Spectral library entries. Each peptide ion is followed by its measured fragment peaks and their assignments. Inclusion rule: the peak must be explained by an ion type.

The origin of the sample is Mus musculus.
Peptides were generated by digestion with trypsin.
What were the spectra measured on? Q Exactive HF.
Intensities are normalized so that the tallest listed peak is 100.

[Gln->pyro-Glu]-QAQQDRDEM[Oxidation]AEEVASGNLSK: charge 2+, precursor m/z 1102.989
129.102 5 y(1)-18
147.112 5 y(1)
234.145 12 y(2)
347.227 4 y(3)
518.294 7 y(5)
605.325 13 y(6)
676.362 13 y(7)
715.777 6 b(12)(2+)
825.356 4 b(7)
904.466 4 y(9)
1070.989 100 precursor-64(2+)
1093.983 7 precursor-18(2+)
1094.478 18 precursor-17(2+)
1172.457 5 b(10)
1430.544 6 b(12)
1529.599 5 b(13)
1536.661 5 b(14)-64
1600.652 13 b(14)
1687.693 4 b(15)
Certainty: 99%

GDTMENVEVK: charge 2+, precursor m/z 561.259
104.053 15 imm M
129.102 27 y(1)-18
130.086 20 y(1)-17
145.061 11 a(2)
147.113 34 y(1)
173.055 19 b(2)
205.100 34 internal-TM-28
233.095 16 internal-TM
246.181 38 y(2)
256.092 16 b(3)-18
274.103 41 b(3)
343.160 11 internal-ENV
357.213 14 y(3)-18
375.223 20 y(3)
472.202 11 internal-ENVE
474.291 12 y(4)
523.744 8 y(9)-18(2+)
552.253 11 precursor-18(2+)
588.333 36 y(5)
699.362 12 y(6)-18
717.376 100 y(6)
848.416 50 y(7)
949.464 18 y(8)
Certainty: 99%

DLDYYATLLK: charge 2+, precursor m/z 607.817
129.102 6 y(1)-18
130.086 5 y(1)-17
136.075 28 imm Y
147.112 9 y(1)
201.123 100 a(2)
229.118 22 b(2)
251.102 6 internal-DY-28
260.196 5 y(2)
279.097 3 internal-DY
344.144 13 b(3)
373.279 3 y(3)
474.328 3 y(4)
545.362 8 y(5)
708.428 12 y(6)
871.490 11 y(7)
968.508 2 y(8)-18
986.520 19 y(8)
Certainty: 99%

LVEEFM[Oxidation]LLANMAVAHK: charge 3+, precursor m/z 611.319
104.053 6 imm M
110.071 10 imm H
120.081 22 imm F
129.102 5 y(1)-18
147.112 6 y(1)
185.165 100 a(2)
213.160 28 b(2)
284.171 15 y(2)
355.208 17 y(3)
454.275 5 y(4)
525.312 17 y(5)
656.355 5 y(6)
765.348 4 b(6)
770.394 12 y(7)
841.435 33 y(8)
954.516 24 y(9)
1067.598 12 y(10)
Certainty: 99%